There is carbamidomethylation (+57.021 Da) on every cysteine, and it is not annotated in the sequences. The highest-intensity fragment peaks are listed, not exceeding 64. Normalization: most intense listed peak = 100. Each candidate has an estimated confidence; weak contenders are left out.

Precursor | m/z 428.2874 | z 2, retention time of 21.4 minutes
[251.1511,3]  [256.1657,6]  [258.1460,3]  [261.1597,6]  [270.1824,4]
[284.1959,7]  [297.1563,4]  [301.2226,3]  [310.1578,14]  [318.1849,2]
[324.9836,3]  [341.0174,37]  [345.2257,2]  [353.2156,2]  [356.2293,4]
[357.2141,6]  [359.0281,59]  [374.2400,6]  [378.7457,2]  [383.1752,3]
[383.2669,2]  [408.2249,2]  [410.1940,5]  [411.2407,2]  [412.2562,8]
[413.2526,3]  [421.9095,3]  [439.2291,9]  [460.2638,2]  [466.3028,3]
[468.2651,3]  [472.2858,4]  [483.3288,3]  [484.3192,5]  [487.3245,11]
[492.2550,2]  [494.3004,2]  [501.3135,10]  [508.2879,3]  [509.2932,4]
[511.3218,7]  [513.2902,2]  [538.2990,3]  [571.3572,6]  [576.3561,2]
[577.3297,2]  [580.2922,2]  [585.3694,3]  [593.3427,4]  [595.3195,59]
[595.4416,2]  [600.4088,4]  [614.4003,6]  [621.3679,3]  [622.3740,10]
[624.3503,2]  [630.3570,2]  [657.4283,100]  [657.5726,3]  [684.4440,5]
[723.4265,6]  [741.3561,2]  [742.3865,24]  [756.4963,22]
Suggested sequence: VVGLLQVK
Conf.: 99%
Mods: none; Chemical formula: C40H74N10O10; Precursor error: +1.5 ppm; Source protein: DNA gyrase subunit A (gyrA, A0A7Y4MRZ6); Location: 829-836; Organism: Myxococcus xanthus; Precursor neutral mass: 854.560 Da
Ions assigned:
y3: 374.2400
y4: 487.3245
y5: 600.4088
y6: 657.4283
y7: 756.4963
b3: 256.1657
y3-18: 356.2293
y3-17: 357.2141
internal VGL: 270.1824
internal GLL: 284.1959
internal VGLL: 383.2669
internal GLLQ: 412.2562

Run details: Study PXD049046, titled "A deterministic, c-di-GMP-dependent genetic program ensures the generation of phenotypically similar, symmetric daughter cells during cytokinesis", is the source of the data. The material is from Myxococcus xanthus. The study asks how the diguanylate cyclase DmxA is recruited to the cell division site in Myxococcus xanthus and how its cytokinesis-timed c-di-GMP burst yields phenotypically similar daughter cells. Proximity labelling with miniTurbo-tagged baits (DmxA, FtsK) versus an sfGFP-miniTurbo control was used in cephalexin-treated cells to find divisome partners. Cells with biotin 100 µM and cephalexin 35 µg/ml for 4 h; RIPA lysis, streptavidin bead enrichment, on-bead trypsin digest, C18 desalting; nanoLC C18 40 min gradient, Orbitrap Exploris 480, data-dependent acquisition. Recorded for this sample: material: cells; treatment: biotin 100 µM and cephalexin 35 µg/ml; time: 4 h; medium: 1% CTT liquid medium; extract: streptavidin enrichment of biotinylated proteins, on-bead tryptic digest. Protease used: trypsin. Precursors were fragmented using HCD; instrument: Orbitrap Exploris 480.